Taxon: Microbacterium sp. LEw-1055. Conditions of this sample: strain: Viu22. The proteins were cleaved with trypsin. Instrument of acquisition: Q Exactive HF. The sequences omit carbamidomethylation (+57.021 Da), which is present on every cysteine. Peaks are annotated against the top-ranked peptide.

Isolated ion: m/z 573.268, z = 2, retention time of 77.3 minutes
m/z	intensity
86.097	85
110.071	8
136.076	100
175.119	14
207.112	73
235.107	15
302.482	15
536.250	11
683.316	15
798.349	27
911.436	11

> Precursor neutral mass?
It comes to 1144.521 Da, via (m/z − 1.00728) × 2.

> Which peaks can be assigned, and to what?
86.097: imm L/I, 136.076: imm Y, 175.119: y1, 207.112: a2, 235.107: b2, 536.250: y4, 683.316: y5, 798.349: y6, 911.436: y7

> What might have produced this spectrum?
AYLDFMTER [secure, 99%]

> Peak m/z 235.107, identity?
Assignment for m/z 235.107: b2, i.e. the first 2 residues (AY), charge 1+.

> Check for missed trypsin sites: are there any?
Zero missed sites.

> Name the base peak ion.
m/z 136.076 is identified as imm Y, representing the immonium ion of tyrosine.

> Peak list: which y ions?
y1, y4, y5, y6 and y7.